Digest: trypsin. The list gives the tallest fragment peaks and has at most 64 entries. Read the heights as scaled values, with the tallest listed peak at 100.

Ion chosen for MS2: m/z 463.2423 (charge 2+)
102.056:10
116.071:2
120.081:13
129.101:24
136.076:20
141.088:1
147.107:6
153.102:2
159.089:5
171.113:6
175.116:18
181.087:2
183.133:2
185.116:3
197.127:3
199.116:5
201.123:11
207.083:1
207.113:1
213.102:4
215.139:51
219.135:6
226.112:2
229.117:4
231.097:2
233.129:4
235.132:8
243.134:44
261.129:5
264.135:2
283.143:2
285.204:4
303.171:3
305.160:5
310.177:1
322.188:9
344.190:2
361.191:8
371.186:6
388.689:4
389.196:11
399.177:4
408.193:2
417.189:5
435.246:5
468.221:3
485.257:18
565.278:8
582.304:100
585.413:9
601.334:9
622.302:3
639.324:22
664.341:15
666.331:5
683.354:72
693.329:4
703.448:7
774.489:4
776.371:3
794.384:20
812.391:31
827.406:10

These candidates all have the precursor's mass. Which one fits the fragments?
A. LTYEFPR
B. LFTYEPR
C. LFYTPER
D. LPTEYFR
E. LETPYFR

Choice E (LETPYFR). b and y ions with a match: 3 for A, 2 for B, 2 for C, 4 for D and 7 for E.

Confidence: firm
Interpreted peaks:
175.12 y(1)
322.19 y(2)
485.26 y(3)
582.30 y(4)
683.35 y(5)
812.39 y(6)
243.13 b(2)
305.16 y(2)-NH3
468.22 y(3)-NH3
565.28 y(4)-NH3
283.14 y(4)-NH3^2+
666.33 y(5)-NH3
794.38 y(6)-H2O
215.14 a(2)
231.10 internal-ET
408.19 internal-PYF
102.06 Imm-E
120.08 Imm-F
136.08 Imm-Y